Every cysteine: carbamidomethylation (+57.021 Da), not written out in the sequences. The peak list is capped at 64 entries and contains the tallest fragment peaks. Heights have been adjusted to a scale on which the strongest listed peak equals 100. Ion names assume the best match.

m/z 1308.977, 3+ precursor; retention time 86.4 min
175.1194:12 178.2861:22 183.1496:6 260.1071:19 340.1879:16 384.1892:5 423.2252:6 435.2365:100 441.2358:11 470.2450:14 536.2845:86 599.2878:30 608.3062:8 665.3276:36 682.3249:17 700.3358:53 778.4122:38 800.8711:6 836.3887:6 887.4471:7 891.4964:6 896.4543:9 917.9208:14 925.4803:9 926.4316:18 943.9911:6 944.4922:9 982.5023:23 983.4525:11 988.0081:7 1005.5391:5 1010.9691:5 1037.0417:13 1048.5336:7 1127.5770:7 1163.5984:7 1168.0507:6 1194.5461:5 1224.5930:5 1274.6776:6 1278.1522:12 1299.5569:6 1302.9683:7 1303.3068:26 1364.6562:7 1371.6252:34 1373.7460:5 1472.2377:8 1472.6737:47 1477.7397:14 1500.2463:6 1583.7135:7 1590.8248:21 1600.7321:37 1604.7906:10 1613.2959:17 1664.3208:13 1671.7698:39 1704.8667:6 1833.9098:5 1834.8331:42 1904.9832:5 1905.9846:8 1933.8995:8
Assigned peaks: y1 +R 175.1194, y3 +PY 435.2365, y4 +T 536.2845, y5 +E 665.3276, y6 +L 778.4122, y7 +F 925.4803, y8 +G 982.5023, y11 +N(-17.03)EY 1371.6252, y12 +T 1472.6737, y13 +Q 1600.7321, y13++ 800.8711, y14 +A 1671.7698, y14++ 836.3887, y15 +Y 1834.8331, y15++ 917.9208, y16 +V 1933.8995, y17++ +S 1010.9691, y20++ +NSL 1168.0507, y21++ +I 1224.5930, y27++ 1500.2463, y29++ +PE 1613.2959, b2 +VC 260.1071, b4 +PI 470.2450, b5 +E 599.2878, b6 +T 700.3358, b8 +PE 926.4316, b9 +G 983.4525, b11 +PN 1194.5461, b13 +IG 1364.6562, b14 +L 1477.7397, b15 +I 1590.8248, b16 +N 1704.8667, b18 +SL 1904.9832, y13-NH3 1583.7135, y29-NH3++ 1604.7906, b6-H2O 682.3249, p-H2O+++ 1302.9683, p-NH3+++ 1303.3068, internal-PIE 340.1879, internal-PIET 441.2358, internal-PEGPNI 608.3062, b18 isotope 1905.9846
Call: VCPIETPEGPNIGLINSLSVYAQTN(-17.03)EYGFLETPYR (70%); alternatively other (30%)

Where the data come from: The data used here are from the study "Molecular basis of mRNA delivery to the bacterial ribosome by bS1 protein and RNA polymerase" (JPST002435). The sample under study is from Escherichia coli. Recorded for this sample: fraction: peptide SEC fraction 5. Cleavage enzyme: trypsin. Spectra were acquired by HCD fragmentation; the instrument was Orbitrap Fusion Lumos.